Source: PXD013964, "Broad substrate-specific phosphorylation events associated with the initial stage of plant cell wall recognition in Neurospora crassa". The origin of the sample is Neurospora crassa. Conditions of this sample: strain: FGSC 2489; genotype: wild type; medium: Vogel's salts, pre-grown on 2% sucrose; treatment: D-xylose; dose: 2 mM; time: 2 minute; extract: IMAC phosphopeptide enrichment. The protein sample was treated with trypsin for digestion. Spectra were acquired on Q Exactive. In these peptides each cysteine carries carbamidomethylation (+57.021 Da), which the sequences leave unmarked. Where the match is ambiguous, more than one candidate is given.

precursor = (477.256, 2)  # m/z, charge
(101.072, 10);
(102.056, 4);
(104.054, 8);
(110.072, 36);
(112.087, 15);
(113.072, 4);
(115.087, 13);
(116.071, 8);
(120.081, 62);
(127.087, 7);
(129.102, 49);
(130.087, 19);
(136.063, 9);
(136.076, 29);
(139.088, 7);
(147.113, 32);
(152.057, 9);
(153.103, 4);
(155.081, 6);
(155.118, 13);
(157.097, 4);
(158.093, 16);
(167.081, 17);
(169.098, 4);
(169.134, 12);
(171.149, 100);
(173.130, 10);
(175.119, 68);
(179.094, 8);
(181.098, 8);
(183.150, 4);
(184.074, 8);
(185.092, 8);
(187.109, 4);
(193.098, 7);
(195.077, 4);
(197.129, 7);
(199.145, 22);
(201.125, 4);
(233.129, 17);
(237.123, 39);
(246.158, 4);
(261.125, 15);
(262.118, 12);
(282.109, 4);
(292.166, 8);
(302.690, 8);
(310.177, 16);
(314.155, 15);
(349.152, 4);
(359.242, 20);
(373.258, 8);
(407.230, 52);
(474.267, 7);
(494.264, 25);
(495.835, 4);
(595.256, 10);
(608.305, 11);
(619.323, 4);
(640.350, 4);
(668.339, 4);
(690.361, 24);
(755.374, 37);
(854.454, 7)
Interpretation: VVFNSPYK, 99%
Mods: none
Elemental formula: C46H68N10O12
Monoisotopic mass: 952.5018 Da
Explained intensity: 53%
Species: Neurospora crassa
Order not fixed by the main ion series: none
Identified fragments:
(101.072, 10) (unassigned);
(102.056, 4) (unassigned);
(104.054, 8) (unassigned);
(110.072, 36) (unassigned);
(112.087, 15) (unassigned);
(113.072, 4) (unassigned);
(115.087, 13) (unassigned);
(116.071, 8) (unassigned);
(120.081, 62) (Imm-F);
(127.087, 7) (unassigned);
(129.102, 49) (y1-H2O+);
(130.087, 19) (y1-NH3+);
(136.063, 9) (unassigned);
(136.076, 29) (Imm-Y);
(139.088, 7) (unassigned);
(147.113, 32) (y1+);
(152.057, 9) (unassigned);
(153.103, 4) (unassigned);
(155.081, 6) (unassigned);
(155.118, 13) (unassigned);
(157.097, 4) (internal-SP-CO);
(158.093, 16) (unassigned);
(167.081, 17) (internal-SP-H2O);
(169.098, 4) (unassigned);
(169.134, 12) (unassigned);
(171.149, 100) (a2+);
(173.130, 10) (unassigned);
(175.119, 68) (unassigned);
(179.094, 8) (unassigned);
(181.098, 8) (unassigned);
(183.150, 4) (unassigned);
(184.074, 8) (unassigned);
(185.092, 8) (internal-SP);
(187.109, 4) (unassigned);
(193.098, 7) (unassigned);
(195.077, 4) (unassigned);
(197.129, 7) (unassigned);
(199.145, 22) (b2+);
(201.125, 4) (unassigned);
(233.129, 17) (internal-PY-CO);
(237.123, 39) (unassigned);
(246.158, 4) (unassigned);
(261.125, 15) (internal-PY);
(262.118, 12) (internal-FN);
(282.109, 4) (unassigned);
(292.166, 8) (y2-H2O+);
(302.690, 8) (unassigned);
(310.177, 16) (y2+);
(314.155, 15) (unassigned);
(349.152, 4) (internal-FNS);
(359.242, 20) (unassigned);
(373.258, 8) (unassigned);
(407.230, 52) (y3+);
(474.267, 7) (unassigned);
(494.264, 25) (y4+);
(495.835, 4) (unassigned);
(595.256, 10) (unassigned);
(608.305, 11) (y5+);
(619.323, 4) (unassigned);
(640.350, 4) (unassigned);
(668.339, 4) (unassigned);
(690.361, 24) (unassigned);
(755.374, 37) (y6+);
(854.454, 7) (unassigned)